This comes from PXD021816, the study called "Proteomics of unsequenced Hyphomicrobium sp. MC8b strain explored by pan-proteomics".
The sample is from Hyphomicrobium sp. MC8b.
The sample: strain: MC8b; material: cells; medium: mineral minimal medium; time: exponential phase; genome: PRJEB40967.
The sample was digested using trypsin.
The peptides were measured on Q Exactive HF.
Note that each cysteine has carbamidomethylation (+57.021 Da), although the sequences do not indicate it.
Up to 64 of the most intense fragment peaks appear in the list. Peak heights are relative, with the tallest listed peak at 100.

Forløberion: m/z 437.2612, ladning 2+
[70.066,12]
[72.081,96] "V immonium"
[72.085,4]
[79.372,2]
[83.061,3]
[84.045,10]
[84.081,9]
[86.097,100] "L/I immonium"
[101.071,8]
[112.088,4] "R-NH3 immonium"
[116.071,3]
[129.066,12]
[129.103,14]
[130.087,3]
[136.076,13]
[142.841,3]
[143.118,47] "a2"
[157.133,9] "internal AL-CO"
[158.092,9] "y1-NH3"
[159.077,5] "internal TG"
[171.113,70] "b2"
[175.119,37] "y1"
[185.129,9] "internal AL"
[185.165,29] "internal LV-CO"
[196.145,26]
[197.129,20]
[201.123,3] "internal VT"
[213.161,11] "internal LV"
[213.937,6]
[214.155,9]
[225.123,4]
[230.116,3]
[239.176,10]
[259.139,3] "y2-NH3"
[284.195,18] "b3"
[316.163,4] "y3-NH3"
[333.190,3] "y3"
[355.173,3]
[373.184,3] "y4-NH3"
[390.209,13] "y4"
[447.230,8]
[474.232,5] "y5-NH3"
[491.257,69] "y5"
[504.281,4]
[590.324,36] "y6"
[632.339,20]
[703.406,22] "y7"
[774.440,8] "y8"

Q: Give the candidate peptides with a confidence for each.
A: VALVTGGTR (0.99)

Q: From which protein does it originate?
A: 3-oxoacyl-[acyl-carrier-protein] reductase /acetoacetyl-CoA reductase (SAMN04488557_2761, A0A1I7NQ42, Hyphomicrobium facile), residues 4 to 12 (other genes whose proteins hold it: 1).